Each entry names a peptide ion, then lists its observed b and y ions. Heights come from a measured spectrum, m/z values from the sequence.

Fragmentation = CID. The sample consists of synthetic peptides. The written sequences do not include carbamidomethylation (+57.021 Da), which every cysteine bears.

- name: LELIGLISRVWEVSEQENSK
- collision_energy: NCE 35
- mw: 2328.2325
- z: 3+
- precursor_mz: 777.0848
|Mass|int|assignment|
|---|---|---|
|930.98|100|y16++|
|754.95|76|b13++|
|705.41|73|b12++|
|821.36|73|y7|
|1044.06|55|y18++|
|1049.47|50|y9|
|734.33|41|y6|
|745.87|41|y12++|
|987.52|41|y17++|
|1094.69|39|b10|
|845.92|35|y14++|
|991.53|35|b17++|
|920.43|34|y8|
|789.38|33|y13++|
|605.29|31|y5|
|927.01|28|b16++|
|798.46|26|b14++|
|640.89|25|b11++|
|1092.07|23|b19++|
|477.23|21|y4|
|902.47|19|y15++|
|498.32|18|b9++|
|618.28|18|y10++|
|1235.55|17|y10|
|356.22|14|b3|
|995.62|14|b9|
|639.41|13|b6|
|752.49|12|b7|
|243.13|10|b2|
|1280.77|10|b11|
|547.85|9|b10++|
|862.98|9|b15++|
|348.19|8|y3|
|460.72|8|y8++|
|469.30|7|b4|
|526.32|7|b5|
|1048.55|7|b18++|
|1409.82|7|b12|
|839.52|6|b8|
|1508.88|6|b13|
|525.24|5|y9++|
|667.81|4|y11++|
|1108.58|4|y19++|
|234.14|3|y2|
|411.19|3|y7++|
|303.15|2|y5++|
|1334.62|2|y11|
|1595.92|1|b14|

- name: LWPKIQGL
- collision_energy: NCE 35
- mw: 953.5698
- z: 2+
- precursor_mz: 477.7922
|Mass|int|assignment|
|---|---|---|
|655.41|100|y6|
|300.17|58|b2|
|328.21|3|y6++|
|412.24|2|b7++|
|421.25|2|y7++|

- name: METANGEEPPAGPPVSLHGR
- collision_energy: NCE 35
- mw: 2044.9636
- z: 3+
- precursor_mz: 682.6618
|Mass|int|assignment|
|---|---|---|
|592.83|100|y12++|
|893.45|81|y18++|
|807.41|39|y16++|
|750.38|35|y15++|
|431.75|23|y8++|
|842.92|19|y17++|
|862.49|19|y8|
|657.35|16|y13++|
|460.26|14|y9++|
|957.97|12|y19++|
|721.87|9|y14++|
|765.44|9|y7|
|261.09|8|b2|
|569.32|5|y5|
|1184.65|5|y12|
|362.14|4|b3|
|544.30|4|y11++|
|547.22|4|b5|
|919.51|4|y9|
|959.38|4|b9|
|369.20|3|y3|
|383.22|2|y7++|
|433.18|2|b4|
|482.28|2|y4|
|668.38|2|y6|
|733.28|2|b7|
|1087.60|2|y11|
|1127.47|2|b11|
|232.14|1|y2|
|604.24|1|b6|
|907.92|1|b18++|
|990.55|1|y10|

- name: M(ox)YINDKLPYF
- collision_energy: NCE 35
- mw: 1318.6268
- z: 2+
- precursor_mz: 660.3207
|Mass|int|assignment|
|---|---|---|
|894.44|100|b7|
|426.20|79|y3|
|577.78|64|b9++|
|896.45|37|y7|
|424.19|30|b3|
|496.25|20|b8++|
|1009.54|18|y8|
|311.11|13|b2|
|782.41|12|y6|
|781.35|11|b6|
|329.15|10|y2|
|1154.56|10|b9|
|539.29|9|y4|
|538.23|6|b4|
|586.80|5|y9++|
|667.38|5|y5|
|991.49|4|b8|
|653.26|3|b5|
|447.72|2|b7++|
|1172.60|2|y9|

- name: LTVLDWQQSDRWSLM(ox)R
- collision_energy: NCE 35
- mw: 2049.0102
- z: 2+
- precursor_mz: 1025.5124
|Mass|int|assignment|
|---|---|---|
|754.86|100|y11++|
|984.51|60|b8|
|864.45|30|y6|
|1186.57|20|b10|
|708.35|10|y5|

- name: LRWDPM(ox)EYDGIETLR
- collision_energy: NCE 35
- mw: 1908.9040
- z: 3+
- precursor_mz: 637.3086
|Mass|int|assignment|
|---|---|---|
|518.29|100|y4|
|696.82|98|b11++|
|611.76|89|b9++|
|688.40|88|y6|
|803.43|79|y7|
|554.25|72|b8++|
|670.31|70|y11++|
|571.30|66|b4|
|472.72|48|b7++|
|761.34|47|b12++|
|389.25|29|y3|
|408.20|29|b6++|
|811.86|26|b13++|
|966.49|24|y8|
|944.43|23|b7|
|631.38|17|y5|
|483.75|16|y8++|
|868.40|16|b14++|
|815.39|15|b6|
|621.79|11|y10++|
|1095.53|8|y9|
|1279.54|6|b10|
|288.20|5|y2|
|548.27|5|y9++|
|668.35|5|b5|
|1107.49|5|b8|
|270.19|4|b2|
|402.22|4|y7++|
|727.83|4|y12++|
|820.87|4|y13++|
|316.19|3|y5++|
|344.70|3|y6++|
|1222.52|3|b9|
|286.15|2|b4++|
|334.68|2|b5++|
|640.27|2|b10++|
|456.27|1|b3|
|898.92|1|y14++|

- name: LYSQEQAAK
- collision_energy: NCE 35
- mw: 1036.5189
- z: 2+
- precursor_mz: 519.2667
|Mass|int|assignment|
|---|---|---|
|761.38|100|y7|
|277.15|26|b2|
|462.72|8|y8++|
|546.29|8|y5|
|674.35|8|y6|
|364.19|5|b3|
|417.25|5|y4|
|381.19|4|y7++|
|492.25|4|b4|
|891.42|4|b8|
|924.44|4|y8|
|289.19|3|y3|
|218.15|2|y2|
|621.29|2|b5|
|749.35|2|b6|
|820.38|2|b7|